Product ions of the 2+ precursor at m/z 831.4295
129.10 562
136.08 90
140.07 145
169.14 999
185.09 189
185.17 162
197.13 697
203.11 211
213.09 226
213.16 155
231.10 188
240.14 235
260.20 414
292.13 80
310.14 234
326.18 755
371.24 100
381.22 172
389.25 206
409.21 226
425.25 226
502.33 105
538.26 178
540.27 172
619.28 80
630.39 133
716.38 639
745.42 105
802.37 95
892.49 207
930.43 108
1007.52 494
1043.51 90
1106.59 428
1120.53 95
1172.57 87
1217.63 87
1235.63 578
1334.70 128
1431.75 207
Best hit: ETPVEVDFDQIEKL
Match confidence: 99%
Not ruled out: none found
Theoretical neutral mass: 1660.8196 Da | Error: +15.0 ppm | Intensity explained: 77% | Bond coverage: 11 of 13 | Source protein: Transcription termination/antitermination protein NusG (nusG, A0A1D2L4X2) | Residues: 164-177 | Species: Brochothrix thermosphacta | Observed mass: 1660.844 Da
Assigned peaks: 169.14 -> internal-PV-CO; 326.18 -> internal-PVE; 197.13 -> internal-PV; 716.38 -> y12^2+; 1235.63 -> y10; 1007.52 -> y8; 1106.59 -> y9; 260.20 -> y2; 310.14 -> b3-H2O; 409.21 -> b4-H2O; 425.25 -> internal-PVEV; 213.09 -> b2-H2O; 203.11 -> a2; 1431.75 -> y12; 892.49 -> y7; 389.25 -> y3; 231.10 -> b2; 538.26 -> b5-H2O; 540.27 -> internal-PVEVD; 630.39 -> y5; 1334.70 -> y11; 502.33 -> y4; 745.42 -> y6; 371.24 -> y3-H2O; 1217.63 -> y10-H2O

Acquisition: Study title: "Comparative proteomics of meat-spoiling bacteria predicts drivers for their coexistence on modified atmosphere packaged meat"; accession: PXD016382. Protease: trypsin. The instrument was Q Exactive HF-X, and the fragmentation method was HCD.